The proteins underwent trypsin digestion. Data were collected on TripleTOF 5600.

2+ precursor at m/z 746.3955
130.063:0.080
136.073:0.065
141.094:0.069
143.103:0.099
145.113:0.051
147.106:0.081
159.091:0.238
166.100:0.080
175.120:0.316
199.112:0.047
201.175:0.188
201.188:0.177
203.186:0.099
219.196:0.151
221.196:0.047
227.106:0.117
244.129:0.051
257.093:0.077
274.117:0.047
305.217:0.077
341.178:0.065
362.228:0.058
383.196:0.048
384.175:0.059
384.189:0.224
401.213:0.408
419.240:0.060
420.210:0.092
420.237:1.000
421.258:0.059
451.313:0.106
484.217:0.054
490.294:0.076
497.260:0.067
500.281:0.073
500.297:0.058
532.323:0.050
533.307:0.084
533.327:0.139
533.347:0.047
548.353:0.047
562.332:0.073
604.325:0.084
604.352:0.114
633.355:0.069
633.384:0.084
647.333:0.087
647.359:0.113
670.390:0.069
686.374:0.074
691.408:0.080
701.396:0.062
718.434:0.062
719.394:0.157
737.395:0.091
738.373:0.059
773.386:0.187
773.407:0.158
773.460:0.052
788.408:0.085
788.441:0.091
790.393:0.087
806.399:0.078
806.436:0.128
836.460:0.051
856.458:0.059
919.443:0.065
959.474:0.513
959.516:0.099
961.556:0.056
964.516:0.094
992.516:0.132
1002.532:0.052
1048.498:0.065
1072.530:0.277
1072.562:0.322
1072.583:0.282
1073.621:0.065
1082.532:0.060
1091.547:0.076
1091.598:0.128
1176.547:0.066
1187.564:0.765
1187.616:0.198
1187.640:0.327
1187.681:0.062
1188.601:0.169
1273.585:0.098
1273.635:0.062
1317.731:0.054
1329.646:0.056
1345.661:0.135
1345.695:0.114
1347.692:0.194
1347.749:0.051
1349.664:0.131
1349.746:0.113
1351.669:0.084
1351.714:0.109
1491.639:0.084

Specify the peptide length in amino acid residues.
Number of residues: 9.

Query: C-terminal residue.
Arginine [R].

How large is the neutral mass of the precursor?
Mass (neutral) 1490.776 Da, computed as (m/z − 1.00728) × 2.

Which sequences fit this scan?
[iTRAQ8plex]-DIWSWVPER (confidence 99%)

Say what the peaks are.
175.120 [y(1)]; 401.213 [y(3)]; 500.281 [y(4)]; 686.374 [y(5)]; 773.386 [y(6)]; 959.474 [y(7)]; 1072.562 [y(8)]; 420.237 [b(1)]; 533.327 [b(2)]; 719.394 [b(3)]; 806.436 [b(4)]; 992.516 [b(5)]; 1091.598 [b(6)]; 384.189 [y(3)-NH3]; 701.396 [b(3)-H2O]; 691.408 [a(3)]; 964.516 [a(5)]; 737.395 [prec-H2O++]; 159.091 [imm. W]

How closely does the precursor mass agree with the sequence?
Since the calculated m/z is 746.3985, the error works out to -4.0 ppm.

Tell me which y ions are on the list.
y1, y3, y4, y5, y6, y7 and y8.

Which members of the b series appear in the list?
b1, b2, b3, b4, b5 and b6.